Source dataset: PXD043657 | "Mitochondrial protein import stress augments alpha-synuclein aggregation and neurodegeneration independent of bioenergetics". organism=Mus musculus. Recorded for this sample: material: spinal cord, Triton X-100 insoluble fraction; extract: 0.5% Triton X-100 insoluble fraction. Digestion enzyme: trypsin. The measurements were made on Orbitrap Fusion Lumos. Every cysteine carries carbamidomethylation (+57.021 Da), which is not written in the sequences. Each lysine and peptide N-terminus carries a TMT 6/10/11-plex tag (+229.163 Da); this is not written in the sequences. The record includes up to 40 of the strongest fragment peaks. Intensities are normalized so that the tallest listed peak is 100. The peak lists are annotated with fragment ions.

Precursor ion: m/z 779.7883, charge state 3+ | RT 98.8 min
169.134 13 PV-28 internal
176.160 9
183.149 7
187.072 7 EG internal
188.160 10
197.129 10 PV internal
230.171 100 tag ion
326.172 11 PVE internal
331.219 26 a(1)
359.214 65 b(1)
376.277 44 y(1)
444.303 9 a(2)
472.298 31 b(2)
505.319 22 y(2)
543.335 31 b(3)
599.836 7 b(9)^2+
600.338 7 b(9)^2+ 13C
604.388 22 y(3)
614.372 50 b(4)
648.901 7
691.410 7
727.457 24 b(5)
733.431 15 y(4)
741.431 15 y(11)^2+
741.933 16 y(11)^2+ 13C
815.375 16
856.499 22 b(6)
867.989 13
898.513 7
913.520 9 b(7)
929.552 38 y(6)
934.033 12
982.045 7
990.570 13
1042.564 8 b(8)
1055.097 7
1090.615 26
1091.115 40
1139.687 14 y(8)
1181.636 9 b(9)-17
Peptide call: EIAALEGERPLPVEVEK
Conf.: 99%
Other contenders: none found
Monoisotopic mass: 2336.3357 Da
Intensity explained: 78%
Backbone bonds with an ion: 14 of 16
Protein: Hepatoma-derived growth factor (Hdgf, P51859)
Residues: 181-197
Observed mass: 2336.343 Da
Order not fixed by the main ion series: P10-L11, P12-V13